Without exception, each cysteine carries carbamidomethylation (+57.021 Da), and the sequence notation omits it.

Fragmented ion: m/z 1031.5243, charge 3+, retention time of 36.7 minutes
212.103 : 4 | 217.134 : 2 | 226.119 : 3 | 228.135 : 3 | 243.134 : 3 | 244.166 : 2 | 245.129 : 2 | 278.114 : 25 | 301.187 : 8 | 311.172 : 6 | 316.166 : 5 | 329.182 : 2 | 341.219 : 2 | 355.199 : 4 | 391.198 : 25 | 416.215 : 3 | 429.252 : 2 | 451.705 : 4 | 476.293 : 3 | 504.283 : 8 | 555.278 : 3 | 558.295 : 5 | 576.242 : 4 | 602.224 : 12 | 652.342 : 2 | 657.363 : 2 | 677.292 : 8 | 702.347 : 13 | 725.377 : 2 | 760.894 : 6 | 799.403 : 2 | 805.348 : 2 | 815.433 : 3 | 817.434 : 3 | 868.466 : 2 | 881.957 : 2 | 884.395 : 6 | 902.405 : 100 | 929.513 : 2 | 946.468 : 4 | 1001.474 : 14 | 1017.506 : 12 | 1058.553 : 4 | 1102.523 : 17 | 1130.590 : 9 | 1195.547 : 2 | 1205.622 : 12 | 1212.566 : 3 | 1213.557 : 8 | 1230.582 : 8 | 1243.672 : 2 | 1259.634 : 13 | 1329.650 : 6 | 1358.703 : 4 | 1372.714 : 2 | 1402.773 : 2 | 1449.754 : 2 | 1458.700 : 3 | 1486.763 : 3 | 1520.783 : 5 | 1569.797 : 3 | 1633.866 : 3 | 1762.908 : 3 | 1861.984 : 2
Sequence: YNILPEKAEFPFALEVQTVPQTCDGPK selected as M+1 (0.90)
PTMs: only the fixed ones
Elemental formula: C141H215N33O43S
Theoretical neutral mass: 3090.5372 Da
Share of listed intensity explained: 86%
Backbone bonds with an ion: 20 of 26
Order taken from the database: Y1-N2, P5-A8, P11-F12, P26-K27
Fragment matches: 217.134: int. FP-CO; 226.119: int. PQ; 228.135: int. NI; 243.134: int. LE; 244.166: y2; 245.129: int. FP; 278.114: b2; 301.187: y3; 311.172: int. EKA-H2O; 316.166: int. PFA; 329.182: int. EKA; 341.219: int. NIL; 355.199: int. PEK; 391.198: b3; 416.215: y4; 429.252: int. PFAL; 451.705: y8(2+); 504.283: b4; 555.278: int. PEKAE; 558.295: int. PFALE; 576.242: y5; 602.224: int. PQTCD; 657.363: int. PFALEV; 677.292: y6; 702.347: int. PEKAEF; 725.377: b12(2+); 760.894: b13(2+); 805.348: y7; 817.434: b14(2+); 881.957: b15(2+); 884.395: y8-H2O; 902.405: y8; 929.513: b8; 1001.474: y9; 1017.506: y18(2+); 1058.553: b9; 1102.523: y10; 1205.622: b10; 1212.566: y11-H2O; 1213.557: y11-NH3; 1230.582: y11; 1329.650: y12; 1449.754: b12; 1458.700: y13; 1520.783: b13; 1633.866: b14; 1762.908: b15; 1861.984: b16

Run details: The sample was taken from Ursus arctos arctos. Sample conditions: material: blood plasma (EDTA); extract: 50K MWCO filter permeate. Proteins were digested with trypsin. MS instrument: Q Exactive HF | fragmentation: HCD.